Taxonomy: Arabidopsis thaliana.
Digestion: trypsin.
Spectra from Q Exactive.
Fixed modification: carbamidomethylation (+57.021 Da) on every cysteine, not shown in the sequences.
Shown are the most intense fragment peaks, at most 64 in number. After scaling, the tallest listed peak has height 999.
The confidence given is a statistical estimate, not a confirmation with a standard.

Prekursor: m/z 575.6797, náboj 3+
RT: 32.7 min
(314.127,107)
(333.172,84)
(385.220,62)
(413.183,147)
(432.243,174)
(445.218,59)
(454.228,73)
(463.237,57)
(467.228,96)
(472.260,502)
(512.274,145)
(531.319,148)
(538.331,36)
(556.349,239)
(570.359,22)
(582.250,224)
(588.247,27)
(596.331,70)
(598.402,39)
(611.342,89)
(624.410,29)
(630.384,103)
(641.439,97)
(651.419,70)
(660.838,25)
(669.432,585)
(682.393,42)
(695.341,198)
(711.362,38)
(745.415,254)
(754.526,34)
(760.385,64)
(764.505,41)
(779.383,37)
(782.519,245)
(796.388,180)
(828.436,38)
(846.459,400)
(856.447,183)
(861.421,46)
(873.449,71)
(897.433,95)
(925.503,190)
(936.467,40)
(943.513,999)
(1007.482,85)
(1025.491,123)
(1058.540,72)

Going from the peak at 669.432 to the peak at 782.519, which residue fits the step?
A difference of 113.087 is observed; it matches leucine or isoleucine (L/I), residue mass 113.084.

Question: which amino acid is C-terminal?
It is lysine (K).

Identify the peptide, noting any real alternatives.
AKGVSLLLPTDVVVADK
ID confidence: almost certain, 99%
Other contenders: none

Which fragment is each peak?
[(943.513, "y9"), (669.432, "b7"), (472.260, "y9++"), (846.459, "y8"), (745.415, "y7"), (782.519, "b8"), (556.349, "b6"), (925.503, "y9-H2O"), (432.243, "y4"), (531.319, "y5"), (512.274, "int(PTDVV)"), (630.384, "y6"), (641.439, "a7"), (611.342, "int(PTDVVV)"), (333.172, "y3"), (651.419, "b7-H2O"), (764.505, "b8-H2O"), (828.436, "y8-H2O"), (538.331, "b6-H2O"), (754.526, "a8")]
Apparently also in the isolation window: GELQCIGATTLDEYR/3 at m/z 575.95, with y3 467.228, y4 582.250, b5 588.247, y5 695.341, y6 796.388, y7 897.433, y9 1025.491